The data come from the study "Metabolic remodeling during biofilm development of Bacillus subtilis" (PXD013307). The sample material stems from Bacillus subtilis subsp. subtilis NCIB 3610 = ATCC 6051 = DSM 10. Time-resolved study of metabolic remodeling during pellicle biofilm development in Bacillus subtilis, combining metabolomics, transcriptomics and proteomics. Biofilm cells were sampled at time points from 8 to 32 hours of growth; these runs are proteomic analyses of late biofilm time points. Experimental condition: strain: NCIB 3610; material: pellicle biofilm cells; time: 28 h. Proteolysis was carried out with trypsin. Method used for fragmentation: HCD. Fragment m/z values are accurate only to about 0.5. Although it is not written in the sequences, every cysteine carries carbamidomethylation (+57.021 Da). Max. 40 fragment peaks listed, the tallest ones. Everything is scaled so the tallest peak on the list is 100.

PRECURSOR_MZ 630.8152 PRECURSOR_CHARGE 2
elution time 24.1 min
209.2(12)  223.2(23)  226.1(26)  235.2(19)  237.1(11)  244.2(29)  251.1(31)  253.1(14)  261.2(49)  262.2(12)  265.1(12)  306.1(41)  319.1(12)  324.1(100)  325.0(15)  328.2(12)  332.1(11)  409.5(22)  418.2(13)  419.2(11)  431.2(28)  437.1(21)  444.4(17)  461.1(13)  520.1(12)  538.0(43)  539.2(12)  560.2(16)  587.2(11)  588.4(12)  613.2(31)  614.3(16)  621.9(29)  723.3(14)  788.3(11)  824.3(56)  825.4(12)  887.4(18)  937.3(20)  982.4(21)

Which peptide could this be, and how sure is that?
ADHITYEGLNK
Confidence: confident

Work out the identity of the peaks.
| m/z | ion |
|---|---|
| 261.2 | y2 +NK |
| 431.2 | y4 +GL |
| 560.2 | y5 +E |
| 723.3 | y6 +Y |
| 824.3 | y7 +T |
| 937.3 | y8 +I |
| 538.0 | y9++ +H |
| 324.1 | b3 +ADH |
| 437.1 | b4 +I |
| 887.4 | b8 |
| 306.1 | b3-H2O |
| 520.1 | b5-H2O |
| 982.4 | b9-H2O |
| 621.9 | precursor-H2O++ |
| 825.4 | y7 M+1 |

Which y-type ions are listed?
y2, y4, y5, y6, y7, y8 and y9.

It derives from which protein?
Two-component system WalR/WalK regulatory protein YycI (yycI, Q45612), residues 49 to 59.

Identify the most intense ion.
At m/z 324.1 the ion is b3, which denotes the first 3 residues (ADH), charge 1+.